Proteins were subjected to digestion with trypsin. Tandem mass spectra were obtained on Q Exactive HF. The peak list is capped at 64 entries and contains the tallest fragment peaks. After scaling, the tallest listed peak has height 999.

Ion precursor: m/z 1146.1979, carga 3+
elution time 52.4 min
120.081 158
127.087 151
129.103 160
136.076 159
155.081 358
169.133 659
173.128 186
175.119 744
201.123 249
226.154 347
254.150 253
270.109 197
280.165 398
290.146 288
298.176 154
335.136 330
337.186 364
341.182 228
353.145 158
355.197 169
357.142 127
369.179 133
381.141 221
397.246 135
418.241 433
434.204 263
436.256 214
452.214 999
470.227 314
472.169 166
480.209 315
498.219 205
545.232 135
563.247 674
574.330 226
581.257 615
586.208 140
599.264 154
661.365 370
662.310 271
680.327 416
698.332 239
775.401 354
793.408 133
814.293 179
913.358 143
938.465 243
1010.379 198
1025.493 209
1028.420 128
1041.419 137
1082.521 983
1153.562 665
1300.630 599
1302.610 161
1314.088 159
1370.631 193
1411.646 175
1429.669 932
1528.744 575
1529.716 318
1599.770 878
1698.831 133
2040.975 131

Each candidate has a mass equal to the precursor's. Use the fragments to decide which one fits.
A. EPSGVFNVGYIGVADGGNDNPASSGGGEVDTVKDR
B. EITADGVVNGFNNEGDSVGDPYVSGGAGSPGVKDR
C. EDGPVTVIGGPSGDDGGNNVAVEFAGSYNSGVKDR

Option C, EDGPVTVIGGPSGDDGGNNVAVEFAGSYNSGVKDR.

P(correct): 0.99
Peak labels: 1082.521: y10; 1429.669: y13; 1599.770: y15; 175.119: y1; 1153.562: y11; 581.257: b6-18; 1300.630: y12; 1528.744: y14; 418.241: y3; 680.327: b7-18; 280.165: internal PVT-18; 661.365: y6; 155.081: internal GP; 775.401: y7; 480.209: b5-18; 470.227: a5; 290.146: y2; 254.150: internal GPV; 201.123: internal VT; 938.465: y8; 698.332: b7; 574.330: y5; 381.141: b4-18; 1025.493: y9; 498.219: b5; 270.109: internal DGP; 173.128: internal VT-28; 1411.646: y13-18; 355.197: internal GPVT; 472.169: internal PSGDD; 136.076: imm Y; 120.081: imm F; 599.264: b6; 298.176: internal PVT; 127.087: internal GP-28; 397.246: internal PVTV; 369.179: internal DGPV; 1698.831: y16; 793.408: b8-18; 2040.975: y20; 357.142: internal PSGD